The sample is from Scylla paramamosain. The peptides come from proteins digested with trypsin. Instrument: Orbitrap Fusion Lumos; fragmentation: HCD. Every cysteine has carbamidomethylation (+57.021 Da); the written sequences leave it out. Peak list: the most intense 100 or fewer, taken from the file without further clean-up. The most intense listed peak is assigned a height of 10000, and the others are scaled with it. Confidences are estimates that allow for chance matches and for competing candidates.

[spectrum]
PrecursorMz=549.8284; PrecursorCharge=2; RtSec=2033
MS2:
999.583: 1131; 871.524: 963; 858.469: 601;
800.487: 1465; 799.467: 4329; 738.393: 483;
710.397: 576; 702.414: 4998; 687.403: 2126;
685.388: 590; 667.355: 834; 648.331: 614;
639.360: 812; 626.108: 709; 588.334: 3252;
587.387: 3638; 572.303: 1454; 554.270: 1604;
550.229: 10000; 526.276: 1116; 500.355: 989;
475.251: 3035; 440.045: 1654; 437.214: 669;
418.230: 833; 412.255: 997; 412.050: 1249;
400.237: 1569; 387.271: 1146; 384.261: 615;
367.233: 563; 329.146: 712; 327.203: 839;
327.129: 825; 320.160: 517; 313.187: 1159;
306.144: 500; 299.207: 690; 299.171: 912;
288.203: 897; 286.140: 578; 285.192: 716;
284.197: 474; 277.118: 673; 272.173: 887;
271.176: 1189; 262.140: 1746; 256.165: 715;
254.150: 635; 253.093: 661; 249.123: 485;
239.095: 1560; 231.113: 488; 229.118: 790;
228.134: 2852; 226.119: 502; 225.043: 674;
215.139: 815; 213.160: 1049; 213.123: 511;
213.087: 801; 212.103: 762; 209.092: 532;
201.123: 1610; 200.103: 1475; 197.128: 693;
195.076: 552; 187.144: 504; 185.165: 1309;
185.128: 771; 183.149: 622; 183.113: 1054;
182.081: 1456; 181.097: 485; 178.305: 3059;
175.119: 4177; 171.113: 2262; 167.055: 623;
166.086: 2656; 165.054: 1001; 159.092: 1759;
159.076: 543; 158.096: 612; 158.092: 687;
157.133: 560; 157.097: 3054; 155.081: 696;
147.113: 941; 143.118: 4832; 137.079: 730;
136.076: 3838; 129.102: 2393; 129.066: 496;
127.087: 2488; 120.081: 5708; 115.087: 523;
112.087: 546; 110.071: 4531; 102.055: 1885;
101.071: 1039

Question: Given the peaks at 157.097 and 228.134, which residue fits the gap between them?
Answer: The match is alanine (A): gap 71.037, residue mass 71.037.

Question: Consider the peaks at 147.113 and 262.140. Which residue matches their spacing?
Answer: The residue matching the gap of 115.027 is aspartate (D), residue mass 115.027.

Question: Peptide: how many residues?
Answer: 12 amino acid residues.

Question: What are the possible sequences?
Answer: VGAALVLGGVDK
How sure: 99%

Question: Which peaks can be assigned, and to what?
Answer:
147.113 → y1
262.140 → y2
418.230 → y4
475.251 → y5
588.334 → y6
687.403 → y7
800.487 → y8
871.524 → y9
999.583 → y11
157.097 → b2
228.134 → b3
299.171 → b4
412.255 → b5
129.102 → a2
271.176 → a4
384.261 → a5

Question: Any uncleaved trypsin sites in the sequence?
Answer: No.